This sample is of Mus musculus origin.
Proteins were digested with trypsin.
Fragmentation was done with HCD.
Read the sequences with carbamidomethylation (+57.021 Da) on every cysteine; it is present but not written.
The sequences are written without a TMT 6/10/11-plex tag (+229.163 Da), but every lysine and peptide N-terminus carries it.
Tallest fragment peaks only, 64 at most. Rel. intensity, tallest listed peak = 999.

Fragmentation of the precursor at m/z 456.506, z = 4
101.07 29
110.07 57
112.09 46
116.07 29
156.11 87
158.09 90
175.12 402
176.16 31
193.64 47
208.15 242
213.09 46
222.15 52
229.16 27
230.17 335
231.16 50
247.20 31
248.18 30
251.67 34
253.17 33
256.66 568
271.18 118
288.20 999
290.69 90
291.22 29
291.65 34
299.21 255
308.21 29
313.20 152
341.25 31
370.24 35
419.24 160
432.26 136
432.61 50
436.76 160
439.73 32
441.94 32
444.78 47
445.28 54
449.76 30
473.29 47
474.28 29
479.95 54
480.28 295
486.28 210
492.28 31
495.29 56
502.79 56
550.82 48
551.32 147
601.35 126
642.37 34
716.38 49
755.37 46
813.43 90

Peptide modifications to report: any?
Yes. Mods: phosphorylation on S3.

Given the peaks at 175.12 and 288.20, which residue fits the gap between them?
The interval measures 113.08 and matches leucine or isoleucine (L/I), residue mass 113.08.

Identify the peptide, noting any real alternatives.
  RGS(ph)LPDQKDLR, near certain

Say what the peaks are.
288.20 is y2; 256.66 is b3-H3PO4 2+; 175.12 is y1; 230.17 is intact tag; 419.24 is b6-H3PO4 2+; 313.20 is b4-H3PO4 2+; 601.35 is internal DQK; 271.18 is y2-NH3; 813.43 is internal PDQKD; 158.09 is y1-NH3; 222.15 is b2 2+; 716.38 is internal DQKD; 550.82 is y7 2+; 193.64 is b1 2+; 473.29 is internal KD; 444.78 is y5 2+; 213.09 is internal PD; 112.09 is Imm-R-NH3; 101.07 is Imm-Q

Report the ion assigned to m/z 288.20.
What appears at m/z 288.20 is y2, namely the last 2 residues (LR), charge 1+.